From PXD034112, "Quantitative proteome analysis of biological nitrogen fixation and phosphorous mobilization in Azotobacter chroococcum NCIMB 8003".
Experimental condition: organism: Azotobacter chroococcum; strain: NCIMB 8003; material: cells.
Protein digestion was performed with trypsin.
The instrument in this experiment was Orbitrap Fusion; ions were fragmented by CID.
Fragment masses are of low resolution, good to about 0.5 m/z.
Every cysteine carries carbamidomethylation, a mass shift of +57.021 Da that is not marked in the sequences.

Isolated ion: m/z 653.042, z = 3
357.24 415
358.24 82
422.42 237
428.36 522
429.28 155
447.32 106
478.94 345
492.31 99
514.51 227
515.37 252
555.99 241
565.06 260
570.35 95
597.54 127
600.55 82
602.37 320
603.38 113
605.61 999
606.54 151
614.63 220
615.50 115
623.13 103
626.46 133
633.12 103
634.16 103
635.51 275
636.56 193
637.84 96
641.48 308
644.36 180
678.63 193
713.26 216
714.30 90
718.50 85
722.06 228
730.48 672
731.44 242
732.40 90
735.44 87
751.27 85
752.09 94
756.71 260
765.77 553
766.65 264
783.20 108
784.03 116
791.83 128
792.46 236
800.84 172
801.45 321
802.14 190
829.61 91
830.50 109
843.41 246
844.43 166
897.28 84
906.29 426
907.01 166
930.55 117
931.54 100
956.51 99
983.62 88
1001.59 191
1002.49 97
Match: RPIYAGNAIATVQSSAPIK, probability 0.99
PTMs: none | Monoisotopic mass: 1956.0793 Da | Bonds covered: 10 of 18
Ions assigned: 605.61 -> b12-H2O^2; 730.48 -> y7; 765.77 -> b15^2; 428.36 -> y4; 906.29 -> b18^2; 357.24 -> y3; 478.94 -> b9^2; 602.37 -> y6; 565.06 -> b11^2; 515.37 -> y5; 843.41 -> b8; 731.44 -> y7 isotope; 422.42 -> b8^2; 722.06 -> b14^2; 514.51 -> b10^2; 614.63 -> b12^2; 678.63 -> b13^2; 1001.59 -> y10; 844.43 -> b8 isotope; 429.28 -> y4 isotope; 930.55 -> y9; 603.38 -> y6 isotope; 956.51 -> b9; 1002.49 -> y10 isotope; 829.61 -> y8; 358.24 -> y3 isotope